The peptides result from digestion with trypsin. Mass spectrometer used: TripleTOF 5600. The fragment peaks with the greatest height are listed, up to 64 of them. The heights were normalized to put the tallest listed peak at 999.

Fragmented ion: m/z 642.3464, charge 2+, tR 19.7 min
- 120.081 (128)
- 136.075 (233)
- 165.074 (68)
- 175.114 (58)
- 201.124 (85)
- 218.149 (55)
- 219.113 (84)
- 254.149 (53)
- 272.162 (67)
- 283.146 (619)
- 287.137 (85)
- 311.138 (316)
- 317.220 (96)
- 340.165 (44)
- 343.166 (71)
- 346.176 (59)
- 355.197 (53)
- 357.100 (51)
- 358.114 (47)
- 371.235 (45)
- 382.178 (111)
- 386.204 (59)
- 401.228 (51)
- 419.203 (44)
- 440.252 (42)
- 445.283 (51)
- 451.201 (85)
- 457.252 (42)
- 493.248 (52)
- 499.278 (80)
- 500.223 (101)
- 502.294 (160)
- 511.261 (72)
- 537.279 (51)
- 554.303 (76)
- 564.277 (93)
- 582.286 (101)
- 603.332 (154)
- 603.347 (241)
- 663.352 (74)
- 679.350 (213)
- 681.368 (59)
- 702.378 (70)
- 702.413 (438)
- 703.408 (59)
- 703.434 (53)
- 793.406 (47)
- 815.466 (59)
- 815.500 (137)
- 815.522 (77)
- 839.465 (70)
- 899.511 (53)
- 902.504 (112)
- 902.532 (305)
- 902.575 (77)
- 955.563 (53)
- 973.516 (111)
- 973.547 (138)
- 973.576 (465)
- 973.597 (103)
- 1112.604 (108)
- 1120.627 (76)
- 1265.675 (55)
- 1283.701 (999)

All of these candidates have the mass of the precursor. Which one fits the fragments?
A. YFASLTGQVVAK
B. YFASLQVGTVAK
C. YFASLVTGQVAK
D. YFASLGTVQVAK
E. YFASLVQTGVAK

It is C, YFASLVTGQVAK. Match counts for b and y ions: 10 for A, 10 for B, 14 for C, 11 for D and 12 for E.

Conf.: 90%
Interpreted peaks: 120.081 immonium F, 136.075 immonium Y, 201.124 y2-17, 218.149 y2, 219.113 FA internal, 254.149 ASL-18 internal, 272.162 ASL internal, 283.146 a2, 287.137 TGQ internal, 311.138 b2, 317.220 y3, 382.178 b3, 386.204 VTGQ internal, 445.283 y4, 451.201 b4-18, 502.294 y5, 564.277 b5-18, 582.286 b5, 603.347 y6, 663.352 b6-18, 681.368 b6, 702.413 y7, 815.500 y8, 902.532 y9, 955.563 y10-18, 973.576 y10, 1120.627 y11, 1283.701 p